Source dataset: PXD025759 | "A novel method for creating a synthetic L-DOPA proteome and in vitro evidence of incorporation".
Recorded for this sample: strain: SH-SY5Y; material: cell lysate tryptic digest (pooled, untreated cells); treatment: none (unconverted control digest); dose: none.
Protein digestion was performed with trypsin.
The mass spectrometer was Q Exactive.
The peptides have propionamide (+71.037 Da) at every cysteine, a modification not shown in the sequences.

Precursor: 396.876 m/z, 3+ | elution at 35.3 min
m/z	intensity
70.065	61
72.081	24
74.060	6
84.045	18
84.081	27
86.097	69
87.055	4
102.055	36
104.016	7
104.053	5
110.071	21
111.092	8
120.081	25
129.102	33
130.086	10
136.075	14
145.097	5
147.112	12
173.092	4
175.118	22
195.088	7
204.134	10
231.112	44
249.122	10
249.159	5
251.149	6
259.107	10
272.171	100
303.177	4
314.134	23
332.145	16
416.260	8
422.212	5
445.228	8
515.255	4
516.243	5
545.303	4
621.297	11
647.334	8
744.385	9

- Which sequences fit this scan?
  GHHLPSENLGK [secure, 99%]

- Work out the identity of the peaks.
  147.112 is y1, 74.060 is y1^2, 204.134 is y2, 647.334 is y6, 744.385 is y7, 195.088 is b2, 332.145 is b3, 445.228 is b4, 129.102 is y1-H2O, 130.086 is y1-NH3, 314.134 is b3-H2O, 70.065 is imm. P, 84.045 is imm. E-H2O, 84.081 is imm. K-NH3, 86.097 is imm. L/I, 87.055 is imm. N, 102.055 is imm. E, 110.071 is imm. H

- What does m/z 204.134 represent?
  The signal at m/z 204.134 is annotated y2: the last 2 residues (GK), charge 1+.

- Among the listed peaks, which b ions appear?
  b2, b3 and b4.

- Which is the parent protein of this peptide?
  Torsin-1A-interacting protein 2 (TOR1AIP2, Q8NFQ8), residues 100 to 110.

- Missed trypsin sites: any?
  Missed cleavages: none.